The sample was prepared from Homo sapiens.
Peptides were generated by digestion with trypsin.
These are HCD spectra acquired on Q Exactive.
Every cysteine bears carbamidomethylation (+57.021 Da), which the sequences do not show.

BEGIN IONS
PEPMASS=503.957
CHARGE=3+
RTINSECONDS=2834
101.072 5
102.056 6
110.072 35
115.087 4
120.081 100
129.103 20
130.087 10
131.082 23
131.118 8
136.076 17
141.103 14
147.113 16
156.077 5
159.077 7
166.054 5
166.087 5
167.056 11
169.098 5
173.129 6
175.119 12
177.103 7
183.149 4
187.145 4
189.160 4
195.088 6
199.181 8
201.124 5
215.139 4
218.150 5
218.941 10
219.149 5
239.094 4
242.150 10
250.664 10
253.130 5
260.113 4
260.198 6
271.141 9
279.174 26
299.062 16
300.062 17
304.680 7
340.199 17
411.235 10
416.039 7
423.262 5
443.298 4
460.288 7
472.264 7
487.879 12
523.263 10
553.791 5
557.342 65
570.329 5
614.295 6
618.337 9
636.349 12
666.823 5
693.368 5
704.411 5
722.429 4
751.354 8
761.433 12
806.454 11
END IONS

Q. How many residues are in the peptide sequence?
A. It contains 13 residues.

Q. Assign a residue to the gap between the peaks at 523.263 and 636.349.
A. It works out to 113.086, which fits leucine or isoleucine (L/I) (residue mass 113.084).

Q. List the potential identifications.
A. LQHGSILGFPK[GG]AK 0.99

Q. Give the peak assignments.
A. 147.113 -> y1 | 218.150 -> y2 | 460.288 -> y3 | 557.342 -> y4 | 279.174 -> y4++ | 704.411 -> y5 | 761.433 -> y6 | 242.150 -> b2 | 523.263 -> b5 | 636.349 -> b6 | 806.454 -> b8 | 129.103 -> y1-H2O | 130.087 -> y1-NH3 | 201.124 -> y2-NH3 | 253.130 -> b5-H2O++ | 618.337 -> b6-H2O | 195.088 -> internal-HG | 340.199 -> internal-PK[GG] | 411.235 -> internal-PK[GG]A | 101.072 -> immonium Q | 110.072 -> immonium H | 120.081 -> immonium F

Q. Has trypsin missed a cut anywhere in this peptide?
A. None.

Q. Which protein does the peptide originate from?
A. Glutamate dehydrogenase 2, mitochondrial (GLUD2, P49448), residues 353 to 365 (shared; other genes: 1).

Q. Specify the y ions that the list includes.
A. y1, y2, y3, y4, y5 and y6.

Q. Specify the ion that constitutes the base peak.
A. Assignment for m/z 120.081: immonium F, i.e. the immonium ion of phenylalanine.